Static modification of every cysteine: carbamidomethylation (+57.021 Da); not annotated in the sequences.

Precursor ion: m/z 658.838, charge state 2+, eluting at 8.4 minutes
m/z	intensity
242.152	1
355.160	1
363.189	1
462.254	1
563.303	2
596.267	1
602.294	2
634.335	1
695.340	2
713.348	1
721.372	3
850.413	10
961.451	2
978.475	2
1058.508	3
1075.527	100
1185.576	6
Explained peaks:
y3 363.189
y4 462.254
y5 563.303
y6 634.335
y7 721.372
y8 850.413
y9 978.475
y10 1075.527
y11++ 602.294
b2 242.152
y9-NH3 961.451
y10-NH3 1058.508
y11-H2O 1185.576
int. PQE 355.160
Best candidate: IQPQESATVSEK [99%]
Elemental formula: C55H93N15O22
Bond coverage: 9 of 11
Species: Mus musculus
Order taken from the database: S10-K12

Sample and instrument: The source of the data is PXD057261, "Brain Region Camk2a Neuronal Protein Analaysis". In terms of species, the sample is from Mus musculus. Sample conditions: extract: BONCAT-labelled protein enrichment (DBCO beads). Proteolysis was carried out with trypsin. The spectra were recorded on timsTOF Pro.